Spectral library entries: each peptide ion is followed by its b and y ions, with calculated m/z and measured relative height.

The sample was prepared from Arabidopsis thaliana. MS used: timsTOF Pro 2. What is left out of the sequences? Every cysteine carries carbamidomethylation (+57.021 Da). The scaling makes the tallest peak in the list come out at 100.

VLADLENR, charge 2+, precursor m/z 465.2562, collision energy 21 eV
213.160 66 b2
418.204 50 y3
531.289 37 y4
646.315 31 y5
717.353 100 y6
830.437 34 y7

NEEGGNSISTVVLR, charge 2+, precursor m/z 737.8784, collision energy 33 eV
387.271 31 y3
486.340 41 y4
587.388 77 y5
601.221 100 b6
674.420 86 y6
688.253 56 b7
787.504 81 y7
801.337 51 b8
874.536 78 y8
888.369 71 b9
988.579 46 y9
1045.600 56 y10
1102.621 96 y11
1231.664 46 y12
1300.638 24 b13

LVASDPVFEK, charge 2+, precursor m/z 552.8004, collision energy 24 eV
213.160 86 b2
423.224 52 y3
486.256 24 b5
522.292 100 y4
619.345 63 y5
734.372 39 y6
821.404 31 y7
892.441 63 y8
991.509 68 y9

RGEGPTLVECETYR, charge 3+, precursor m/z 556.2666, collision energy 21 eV
429.177 100 y6++
439.230 43 y3
470.248 51 b9++
478.711 93 y7++
550.264 49 b10++
598.294 34 b6
711.378 48 b7
728.303 59 y5
810.447 26 b8
857.346 44 y6
939.489 55 b9
956.414 27 y7
1069.498 40 y8

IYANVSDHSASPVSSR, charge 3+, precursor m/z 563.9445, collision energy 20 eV
348.192 53 b3
494.230 89 b9++
561.303 42 b5
565.265 70 y11++
632.336 87 y6
707.339 100 y14++
788.871 71 y15++
927.464 52 y9

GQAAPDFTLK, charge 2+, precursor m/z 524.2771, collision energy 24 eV
257.124 55 b3
508.313 24 y4
623.340 62 y5
720.393 100 y6
791.430 70 y7
862.467 45 y8

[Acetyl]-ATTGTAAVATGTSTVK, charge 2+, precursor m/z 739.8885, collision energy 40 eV
316.150 58 b3
347.229 49 y3
434.261 50 y4
474.219 100 b5
535.309 60 y5
545.257 47 b6
592.330 71 y6
616.294 39 b7
693.378 61 y7
715.362 78 b8
764.415 14 y8
863.483 42 y9
934.520 46 y10
1005.557 29 y11

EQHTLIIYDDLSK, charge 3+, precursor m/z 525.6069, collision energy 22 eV
347.229 65 y3
370.677 57 y6++
427.219 27 y7++
462.256 57 y4
577.283 74 y5
609.299 33 b5
722.383 78 b6
740.346 100 y6
835.467 40 b7
853.430 21 y7

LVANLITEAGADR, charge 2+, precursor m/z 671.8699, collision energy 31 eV
398.240 27 b4
489.242 76 y5
511.324 58 b5
618.284 82 y6
719.332 100 y7
832.416 67 y8
854.498 52 b8
945.500 52 y9
1059.543 60 y10
1130.580 30 y11

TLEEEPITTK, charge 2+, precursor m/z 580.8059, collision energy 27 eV
349.208 45 y3
559.345 98 y5
602.267 79 b5
688.388 60 y6
817.430 93 y7
946.473 45 y8
1059.557 100 y9

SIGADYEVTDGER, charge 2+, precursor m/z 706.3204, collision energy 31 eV
258.145 100 b3
361.183 20 y3
444.209 56 b5
577.258 57 y5
676.326 45 y6
736.315 71 b7
805.369 68 y7
835.383 96 b8
968.432 34 y8
1083.459 8 y9
1211.517 17 y11

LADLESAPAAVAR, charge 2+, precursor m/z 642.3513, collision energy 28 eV
300.155 88 b3
542.282 42 b5
584.352 47 y6
655.389 100 y7
700.351 51 b7
742.421 60 y8
871.463 36 y9
939.478 53 b10
984.547 29 y10
1099.574 42 y11

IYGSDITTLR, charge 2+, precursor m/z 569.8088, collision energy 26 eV
277.155 50 b2
389.251 69 y3
490.298 45 y4
603.382 59 y5
649.319 39 b6
718.409 54 y6
805.441 20 y7
862.463 100 y8
1025.526 45 y9